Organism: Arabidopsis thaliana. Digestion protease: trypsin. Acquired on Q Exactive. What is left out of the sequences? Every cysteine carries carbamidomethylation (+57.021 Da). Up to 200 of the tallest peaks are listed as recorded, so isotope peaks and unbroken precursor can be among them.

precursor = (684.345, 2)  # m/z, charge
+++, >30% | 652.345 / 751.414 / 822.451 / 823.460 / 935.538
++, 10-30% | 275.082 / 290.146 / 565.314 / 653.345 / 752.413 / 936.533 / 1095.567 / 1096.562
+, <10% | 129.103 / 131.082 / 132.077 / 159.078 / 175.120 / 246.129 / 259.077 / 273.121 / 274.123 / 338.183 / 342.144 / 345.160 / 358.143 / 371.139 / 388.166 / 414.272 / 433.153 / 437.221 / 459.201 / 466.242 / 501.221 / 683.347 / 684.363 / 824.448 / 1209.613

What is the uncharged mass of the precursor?
Neutral mass: 1366.675 Da; formula: (m/z − 1.00728) × 2.

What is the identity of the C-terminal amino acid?
Arginine, R.

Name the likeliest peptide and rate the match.
SANCLAVSVQYR [99%]

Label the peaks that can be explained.
y1 175.120; y2 338.183; y3 466.242; y4 565.314; y5 652.345; y6 751.414; y7 822.451; y8 935.538; y9 1095.567; y10 1209.613; b2 159.078; b3 273.121; b4 433.153; a2 131.082; internal CL-CO 246.129; internal CL 274.123; internal NC 275.082; internal CLA 345.160; internal NCL 388.166; y5 isotope 653.345; y6 isotope 752.413; y7 isotope 823.460; y8 isotope 936.533; y9 isotope 1096.562